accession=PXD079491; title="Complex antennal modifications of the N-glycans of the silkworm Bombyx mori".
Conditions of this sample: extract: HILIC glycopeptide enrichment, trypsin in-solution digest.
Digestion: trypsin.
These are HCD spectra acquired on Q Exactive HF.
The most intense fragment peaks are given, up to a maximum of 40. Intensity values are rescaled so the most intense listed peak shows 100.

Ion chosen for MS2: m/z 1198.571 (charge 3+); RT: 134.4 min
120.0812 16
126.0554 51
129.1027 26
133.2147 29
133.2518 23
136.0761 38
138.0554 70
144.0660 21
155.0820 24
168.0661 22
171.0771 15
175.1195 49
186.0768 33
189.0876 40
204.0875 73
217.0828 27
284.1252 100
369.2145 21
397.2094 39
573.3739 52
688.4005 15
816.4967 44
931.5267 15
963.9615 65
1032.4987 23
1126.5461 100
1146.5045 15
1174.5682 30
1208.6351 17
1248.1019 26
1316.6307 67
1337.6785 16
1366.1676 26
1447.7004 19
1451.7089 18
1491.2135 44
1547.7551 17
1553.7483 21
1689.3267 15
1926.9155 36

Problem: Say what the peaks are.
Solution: 175.1195 is y1 | 573.3739 is y5 | 688.4005 is y6 | 816.4967 is y7 | 931.5267 is y8 | 1208.6351 is y10 | 1337.6785 is y11 | 1553.7483 is y13 | 1926.9155 is y16 | 963.9615 is y16++ | 1032.4987 is y17++ | 1174.5682 is y20++ | 1248.1019 is y21++ | 1316.6307 is y22++ | 1366.1676 is y23++ | 1447.7004 is y24++ | 1491.2135 is y25++ | 1547.7551 is y26++ | 1689.3267 is y29++ | 1126.5461 is y29+++ | 217.0828 is b2 | 189.0876 is a2 | 155.0820 is internal-PG | 284.1252 is internal-EPG | 397.2094 is internal-PGEI | 120.0812 is imm. F | 136.0761 is imm. Y

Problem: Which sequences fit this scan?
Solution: {"SEPGEISYVHFAVNHPEFSEENYDKDVSIVR": "99%"}